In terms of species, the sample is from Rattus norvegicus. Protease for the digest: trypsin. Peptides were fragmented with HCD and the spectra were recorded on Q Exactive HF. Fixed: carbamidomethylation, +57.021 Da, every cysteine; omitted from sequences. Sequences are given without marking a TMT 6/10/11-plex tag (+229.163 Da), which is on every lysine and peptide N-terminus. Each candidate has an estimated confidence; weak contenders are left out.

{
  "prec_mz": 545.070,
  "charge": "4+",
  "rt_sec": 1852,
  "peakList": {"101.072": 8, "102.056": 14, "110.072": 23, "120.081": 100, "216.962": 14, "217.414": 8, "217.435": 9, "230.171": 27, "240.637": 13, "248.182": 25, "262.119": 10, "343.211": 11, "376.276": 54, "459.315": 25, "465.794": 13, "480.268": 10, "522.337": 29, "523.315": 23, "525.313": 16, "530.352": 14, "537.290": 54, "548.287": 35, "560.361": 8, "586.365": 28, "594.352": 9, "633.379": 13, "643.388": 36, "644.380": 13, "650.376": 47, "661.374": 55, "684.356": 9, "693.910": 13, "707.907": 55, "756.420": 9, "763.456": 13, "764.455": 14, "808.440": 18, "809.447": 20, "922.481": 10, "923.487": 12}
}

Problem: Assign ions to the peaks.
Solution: 343.211 is y3 +APR | 480.268 is y4 +H | 240.637 is y4++ | 537.290 is y5 +G | 650.376 is y6 +L | 763.456 is y7 +I | 465.794 is b4++ | 522.337 is b5++ +L | 586.365 is b6++ +Q | 643.388 is b7++ +N | 707.907 is b8++ +E | 764.455 is b9++ +I | 101.072 is Q immonium | 102.056 is E immonium | 110.072 is H immonium | 230.171 is whole tag

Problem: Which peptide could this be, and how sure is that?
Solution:
1. KNQTLQNEILGHAPR (secure)
Likely co-fragmented peptide: SSGSLFNNAM[Oxidation]K [z=3] - 376.276 is y1 | 523.315 is y2 | 548.287 is b4 | 594.352 is y3 | 661.374 is b5 | 808.440 is b6 | 922.481 is b7